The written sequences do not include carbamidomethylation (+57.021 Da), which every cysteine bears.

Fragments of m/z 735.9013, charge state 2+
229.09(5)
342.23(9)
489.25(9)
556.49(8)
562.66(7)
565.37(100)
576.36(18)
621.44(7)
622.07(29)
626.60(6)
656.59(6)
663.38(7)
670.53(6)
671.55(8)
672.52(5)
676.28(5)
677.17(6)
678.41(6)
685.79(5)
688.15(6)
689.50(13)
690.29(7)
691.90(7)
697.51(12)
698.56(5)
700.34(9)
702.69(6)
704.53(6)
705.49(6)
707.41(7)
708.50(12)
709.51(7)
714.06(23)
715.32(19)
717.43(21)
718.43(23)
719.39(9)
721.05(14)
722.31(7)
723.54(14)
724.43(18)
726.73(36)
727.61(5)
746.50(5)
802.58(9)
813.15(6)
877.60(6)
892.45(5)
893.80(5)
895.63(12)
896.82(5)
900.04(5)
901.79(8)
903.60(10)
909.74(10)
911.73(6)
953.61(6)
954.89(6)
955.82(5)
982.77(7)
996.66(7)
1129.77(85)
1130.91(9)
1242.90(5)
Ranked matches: {"Q[+0.9840]VIPETLLSWQR": "99%"}
Elemental formula: C67H107N17O20; Calculated monoisotopic mass: 1469.7878 Da; Backbone bonds with an ion: 7 of 11; Protein match: Phospholipase B-like 1 (PLBD1, Q6P4A8); Protein's organism: Homo sapiens; Measured neutral mass: 1469.788 Da
Assigned peaks:
229.09(5) <b2>
342.23(9) <b3>
489.25(9) <y3>
556.49(8) <y9-H2O++>
562.66(7) <?>
565.37(100) <y9++>
576.36(18) <y4>
621.44(7) <?>
622.07(29) <y10++>
626.60(6) <?>
656.59(6) <?>
663.38(7) <?>
670.53(6) <?>
671.55(8) <?>
672.52(5) <?>
676.28(5) <?>
677.17(6) <?>
678.41(6) <?>
685.79(5) <?>
688.15(6) <?>
689.50(13) <y5>
690.29(7) <?>
691.90(7) <?>
697.51(12) <?>
698.56(5) <?>
700.34(9) <?>
702.69(6) <?>
704.53(6) <?>
705.49(6) <?>
707.41(7) <?>
708.50(12) <?>
709.51(7) <?>
714.06(23) <?>
715.32(19) <?>
717.43(21) <?>
718.43(23) <?>
719.39(9) <?>
721.05(14) <?>
722.31(7) <?>
723.54(14) <?>
724.43(18) <?>
726.73(36) <prec-H2O++>
727.61(5) <?>
746.50(5) <?>
802.58(9) <y6>
813.15(6) <?>
877.60(6) <b8-H2O>
892.45(5) <?>
893.80(5) <?>
895.63(12) <b8>
896.82(5) <b8 isotope>
900.04(5) <?>
901.79(8) <?>
903.60(10) <y7>
909.74(10) <?>
911.73(6) <?>
953.61(6) <?>
954.89(6) <?>
955.82(5) <?>
982.77(7) <b9>
996.66(7) <?>
1129.77(85) <y9>
1130.91(9) <y9 isotope>
1242.90(5) <y10>

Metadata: Material from Homo sapiens was analysed. Sample conditions: material: ancient dental calculus; protein fraction: soluble. Digestion protease: trypsin. Fragment masses are of low resolution, good to about 0.5 m/z.